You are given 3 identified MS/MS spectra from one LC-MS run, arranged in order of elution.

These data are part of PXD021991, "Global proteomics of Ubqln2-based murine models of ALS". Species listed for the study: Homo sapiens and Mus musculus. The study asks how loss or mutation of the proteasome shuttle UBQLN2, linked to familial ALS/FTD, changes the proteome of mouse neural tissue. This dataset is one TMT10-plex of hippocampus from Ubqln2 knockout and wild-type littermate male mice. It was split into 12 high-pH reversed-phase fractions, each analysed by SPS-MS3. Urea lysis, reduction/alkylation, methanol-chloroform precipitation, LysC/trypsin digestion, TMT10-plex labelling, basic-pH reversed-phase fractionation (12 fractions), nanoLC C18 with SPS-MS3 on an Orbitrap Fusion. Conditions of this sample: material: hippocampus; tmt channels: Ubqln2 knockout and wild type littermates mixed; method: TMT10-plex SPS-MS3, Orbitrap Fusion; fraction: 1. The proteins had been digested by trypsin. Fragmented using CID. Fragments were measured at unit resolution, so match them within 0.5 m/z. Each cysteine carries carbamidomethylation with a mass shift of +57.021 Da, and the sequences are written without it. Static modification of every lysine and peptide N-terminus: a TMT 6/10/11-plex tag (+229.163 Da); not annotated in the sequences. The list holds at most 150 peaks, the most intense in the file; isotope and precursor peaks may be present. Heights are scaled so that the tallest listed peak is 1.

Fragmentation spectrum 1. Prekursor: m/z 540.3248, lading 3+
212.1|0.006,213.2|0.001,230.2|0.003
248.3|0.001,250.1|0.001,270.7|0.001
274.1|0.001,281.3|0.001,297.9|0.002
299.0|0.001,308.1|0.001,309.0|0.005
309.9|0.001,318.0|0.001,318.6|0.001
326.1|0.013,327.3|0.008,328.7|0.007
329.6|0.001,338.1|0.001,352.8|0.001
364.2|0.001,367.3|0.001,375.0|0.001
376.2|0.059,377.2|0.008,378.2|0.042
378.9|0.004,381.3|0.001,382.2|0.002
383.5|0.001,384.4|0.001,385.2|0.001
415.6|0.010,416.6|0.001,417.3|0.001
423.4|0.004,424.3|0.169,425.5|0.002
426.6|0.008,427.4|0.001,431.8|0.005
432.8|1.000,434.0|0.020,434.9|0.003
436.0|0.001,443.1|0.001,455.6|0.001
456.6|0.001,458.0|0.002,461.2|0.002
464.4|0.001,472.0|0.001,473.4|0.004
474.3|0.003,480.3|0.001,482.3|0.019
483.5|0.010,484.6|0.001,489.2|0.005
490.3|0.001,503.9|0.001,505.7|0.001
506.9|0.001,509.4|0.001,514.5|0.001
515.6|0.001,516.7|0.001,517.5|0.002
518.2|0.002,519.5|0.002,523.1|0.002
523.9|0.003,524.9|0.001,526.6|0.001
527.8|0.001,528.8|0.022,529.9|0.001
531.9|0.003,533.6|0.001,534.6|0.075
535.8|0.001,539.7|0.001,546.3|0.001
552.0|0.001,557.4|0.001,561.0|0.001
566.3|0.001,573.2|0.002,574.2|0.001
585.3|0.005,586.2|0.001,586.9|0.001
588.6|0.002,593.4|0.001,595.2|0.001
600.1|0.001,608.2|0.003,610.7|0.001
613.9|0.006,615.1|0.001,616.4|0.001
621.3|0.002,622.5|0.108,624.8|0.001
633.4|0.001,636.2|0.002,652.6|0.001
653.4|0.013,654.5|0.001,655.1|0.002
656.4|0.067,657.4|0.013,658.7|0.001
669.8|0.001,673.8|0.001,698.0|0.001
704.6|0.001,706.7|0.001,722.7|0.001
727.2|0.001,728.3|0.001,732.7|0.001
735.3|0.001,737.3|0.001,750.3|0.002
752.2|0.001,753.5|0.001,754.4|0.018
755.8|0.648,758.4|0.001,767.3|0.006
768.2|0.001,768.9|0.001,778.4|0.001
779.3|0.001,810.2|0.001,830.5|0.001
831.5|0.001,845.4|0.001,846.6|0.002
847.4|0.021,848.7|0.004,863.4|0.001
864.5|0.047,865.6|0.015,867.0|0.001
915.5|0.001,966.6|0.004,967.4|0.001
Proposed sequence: ELLAVPNNYK
Probability: 0.90
Order not fixed by the main ion series: E1-A4, P6-Y9
Peak assignments:
- 376.2: y1
- 377.2: y1 iso1
- 378.2: b5²⁺
- 432.8: y5²⁺
- 534.6: prec-H2O³⁺
- 622.5: b9²⁺
- 656.4: b4
- 657.4: b4 iso1
- 847.4: y5-NH3
- 864.5: y5
- 865.6: y5 iso1

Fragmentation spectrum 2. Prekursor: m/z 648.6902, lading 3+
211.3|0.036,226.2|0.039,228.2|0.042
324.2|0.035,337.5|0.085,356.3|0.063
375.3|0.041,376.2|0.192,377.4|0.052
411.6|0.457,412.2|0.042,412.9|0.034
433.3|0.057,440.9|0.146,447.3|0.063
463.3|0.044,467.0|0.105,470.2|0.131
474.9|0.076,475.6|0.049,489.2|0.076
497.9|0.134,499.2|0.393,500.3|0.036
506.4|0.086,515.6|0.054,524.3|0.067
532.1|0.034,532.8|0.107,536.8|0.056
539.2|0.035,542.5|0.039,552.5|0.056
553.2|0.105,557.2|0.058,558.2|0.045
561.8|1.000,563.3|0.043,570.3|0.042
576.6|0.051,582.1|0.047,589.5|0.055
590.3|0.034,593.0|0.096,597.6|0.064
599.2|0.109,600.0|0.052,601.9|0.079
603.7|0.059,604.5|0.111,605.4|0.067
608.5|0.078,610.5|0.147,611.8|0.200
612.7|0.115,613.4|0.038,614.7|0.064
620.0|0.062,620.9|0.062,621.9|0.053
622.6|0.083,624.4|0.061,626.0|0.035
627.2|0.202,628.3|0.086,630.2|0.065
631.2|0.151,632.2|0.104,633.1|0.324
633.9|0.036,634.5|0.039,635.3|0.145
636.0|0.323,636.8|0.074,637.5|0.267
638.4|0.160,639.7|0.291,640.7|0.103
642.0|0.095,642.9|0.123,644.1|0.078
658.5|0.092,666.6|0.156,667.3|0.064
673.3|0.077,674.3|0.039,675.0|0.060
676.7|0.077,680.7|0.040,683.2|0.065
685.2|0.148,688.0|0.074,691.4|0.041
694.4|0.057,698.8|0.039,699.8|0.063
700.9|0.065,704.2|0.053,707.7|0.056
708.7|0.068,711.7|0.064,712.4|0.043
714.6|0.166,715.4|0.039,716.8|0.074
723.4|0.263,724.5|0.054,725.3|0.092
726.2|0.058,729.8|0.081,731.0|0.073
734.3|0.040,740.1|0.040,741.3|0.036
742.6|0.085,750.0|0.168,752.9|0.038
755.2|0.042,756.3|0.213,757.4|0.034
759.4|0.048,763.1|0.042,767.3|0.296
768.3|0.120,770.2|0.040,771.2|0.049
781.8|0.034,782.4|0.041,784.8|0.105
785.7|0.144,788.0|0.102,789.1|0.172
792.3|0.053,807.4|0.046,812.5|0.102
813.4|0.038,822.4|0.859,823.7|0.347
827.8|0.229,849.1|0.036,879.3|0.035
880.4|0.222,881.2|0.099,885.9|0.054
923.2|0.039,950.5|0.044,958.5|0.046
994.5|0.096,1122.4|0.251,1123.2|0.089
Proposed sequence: FCTELNQPILPNIR
Probability: 0.99
Order not fixed by the main ion series: C2-E4, P11-R14
Peak assignments:
- 411.6: y7²⁺
- 499.2: y4
- 500.3: y4 iso1
- 532.8: y9²⁺
- 561.8: b7²⁺
- 610.5: b8²⁺
- 642.9: prec-H2O³⁺
- 723.4: b10²⁺
- 725.3: y6
- 767.3: b4
- 768.3: b4 iso1
- 784.8: y13²⁺
- 822.4: y7
- 880.4: b5
- 881.2: b5 iso1
- 950.5: y8
- 994.5: b6
- 1122.4: b7
- 1123.2: b7 iso1

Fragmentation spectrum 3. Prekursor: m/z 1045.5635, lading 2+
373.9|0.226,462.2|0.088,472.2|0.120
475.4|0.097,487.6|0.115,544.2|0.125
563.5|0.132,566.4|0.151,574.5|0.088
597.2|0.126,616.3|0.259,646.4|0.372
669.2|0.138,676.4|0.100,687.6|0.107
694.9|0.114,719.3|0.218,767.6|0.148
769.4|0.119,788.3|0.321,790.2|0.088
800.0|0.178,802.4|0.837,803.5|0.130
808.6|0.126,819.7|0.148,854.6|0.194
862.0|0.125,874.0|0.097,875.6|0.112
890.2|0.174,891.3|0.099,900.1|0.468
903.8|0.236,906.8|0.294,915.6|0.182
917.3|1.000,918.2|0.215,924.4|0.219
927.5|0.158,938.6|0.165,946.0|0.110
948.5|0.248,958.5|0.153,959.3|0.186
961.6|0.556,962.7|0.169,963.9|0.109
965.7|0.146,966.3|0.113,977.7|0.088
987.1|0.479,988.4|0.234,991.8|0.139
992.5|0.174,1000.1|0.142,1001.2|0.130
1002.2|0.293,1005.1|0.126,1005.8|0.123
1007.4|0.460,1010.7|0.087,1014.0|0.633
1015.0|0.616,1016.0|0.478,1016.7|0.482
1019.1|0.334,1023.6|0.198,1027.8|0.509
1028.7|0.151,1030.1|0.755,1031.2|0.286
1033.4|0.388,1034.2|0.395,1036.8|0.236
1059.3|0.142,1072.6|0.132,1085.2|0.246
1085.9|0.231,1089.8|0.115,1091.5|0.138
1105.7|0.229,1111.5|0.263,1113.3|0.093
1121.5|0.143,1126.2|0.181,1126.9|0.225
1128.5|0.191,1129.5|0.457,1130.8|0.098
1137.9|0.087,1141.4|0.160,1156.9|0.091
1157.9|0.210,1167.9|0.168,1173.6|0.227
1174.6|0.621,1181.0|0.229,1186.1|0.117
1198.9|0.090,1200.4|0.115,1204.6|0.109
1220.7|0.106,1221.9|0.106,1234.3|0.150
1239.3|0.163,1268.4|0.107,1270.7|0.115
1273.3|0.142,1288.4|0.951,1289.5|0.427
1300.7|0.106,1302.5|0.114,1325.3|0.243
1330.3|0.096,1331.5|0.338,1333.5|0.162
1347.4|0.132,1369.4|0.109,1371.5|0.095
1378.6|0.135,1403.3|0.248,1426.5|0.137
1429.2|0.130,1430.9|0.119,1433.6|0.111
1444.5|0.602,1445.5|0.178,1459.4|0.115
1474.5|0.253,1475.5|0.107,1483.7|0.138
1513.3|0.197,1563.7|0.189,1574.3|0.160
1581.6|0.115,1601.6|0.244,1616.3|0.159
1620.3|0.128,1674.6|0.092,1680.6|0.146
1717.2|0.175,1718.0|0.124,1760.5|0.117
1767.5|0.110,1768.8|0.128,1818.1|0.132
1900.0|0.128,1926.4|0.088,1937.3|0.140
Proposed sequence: GSLEADDLVSLDALSTVR
Probability: 0.90
Order not fixed by the main ion series: G1-E4, A5-D6, L8-V9, S10-D12, A13-L14, S15-R18
Peak assignments:
- 462.2: y4
- 616.3: b4
- 646.4: y6
- 669.2: b5-H2O
- 802.4: b6
- 803.5: b6 iso1
- 917.3: b7
- 918.2: b7 iso1
- 961.6: y9
- 962.7: y9 iso1
- 1111.5: b9-H2O
- 1129.5: b9
- 1173.6: y11
- 1288.4: y12
- 1289.5: y12 iso1
- 1444.5: b12
- 1445.5: b12 iso1